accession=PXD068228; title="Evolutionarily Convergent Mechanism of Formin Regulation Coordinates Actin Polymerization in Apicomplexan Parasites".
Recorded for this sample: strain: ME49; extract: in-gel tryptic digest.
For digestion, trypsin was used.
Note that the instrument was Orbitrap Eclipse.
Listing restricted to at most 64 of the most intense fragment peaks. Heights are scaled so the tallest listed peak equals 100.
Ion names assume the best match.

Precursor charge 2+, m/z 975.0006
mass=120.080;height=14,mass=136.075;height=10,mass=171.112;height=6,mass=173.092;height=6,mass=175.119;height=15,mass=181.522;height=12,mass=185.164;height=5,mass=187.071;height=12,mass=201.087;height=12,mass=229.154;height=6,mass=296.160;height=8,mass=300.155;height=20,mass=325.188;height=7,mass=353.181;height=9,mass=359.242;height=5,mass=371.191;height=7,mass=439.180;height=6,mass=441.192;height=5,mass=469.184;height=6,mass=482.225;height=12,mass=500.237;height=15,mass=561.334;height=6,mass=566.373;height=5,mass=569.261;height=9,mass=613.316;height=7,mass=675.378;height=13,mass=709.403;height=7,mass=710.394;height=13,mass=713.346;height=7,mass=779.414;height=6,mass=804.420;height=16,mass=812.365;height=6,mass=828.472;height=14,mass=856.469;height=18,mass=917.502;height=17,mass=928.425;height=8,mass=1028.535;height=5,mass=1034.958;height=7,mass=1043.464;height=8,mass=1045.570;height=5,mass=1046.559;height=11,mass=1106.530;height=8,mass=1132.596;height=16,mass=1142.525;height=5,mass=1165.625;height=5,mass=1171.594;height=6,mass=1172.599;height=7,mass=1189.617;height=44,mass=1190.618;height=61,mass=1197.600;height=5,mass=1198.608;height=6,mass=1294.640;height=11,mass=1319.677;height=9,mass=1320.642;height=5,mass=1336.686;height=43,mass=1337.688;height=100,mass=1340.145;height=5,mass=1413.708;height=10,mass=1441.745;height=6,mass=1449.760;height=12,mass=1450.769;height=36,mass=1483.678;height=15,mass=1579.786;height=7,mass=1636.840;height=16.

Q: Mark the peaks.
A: 175.12 = y1 +R | 359.24 = y3 +AL | 561.33 = y5 +TT | 675.38 = y6 +N | 804.42 = y7 +E | 917.50 = y8 +L | 1045.57 = y9 +Q | 1132.60 = y10 +S | 1189.62 = y11 +G | 1336.69 = y12 +F | 1449.76 = y13 +I | 201.09 = b2 +EA | 371.19 = b4 +LG | 500.24 = b5 +E | 613.32 = b6 +I | 1028.54 = y9-NH3 | 1171.59 = y11-H2O | 1172.60 = y11-NH3 | 296.16 = b3-H2O | 353.18 = b4-H2O | 482.23 = b5-H2O | 173.09 = a2 | 300.16 = int LGE | 120.08 = imm(F) | 1190.62 = y11 M+1

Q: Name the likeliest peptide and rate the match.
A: {"EALGEIFGSQLENTTALR": "99%"}

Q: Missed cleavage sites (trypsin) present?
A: Zero missed sites.

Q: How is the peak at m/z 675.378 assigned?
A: The peak at m/z 675.378 is y6: the last 6 residues (NTTALR), charge 1+.

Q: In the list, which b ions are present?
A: b2, b4, b5 and b6.

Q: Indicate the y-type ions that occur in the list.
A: y1, y3, y5, y6, y7, y8, y9, y10, y11, y12 and y13.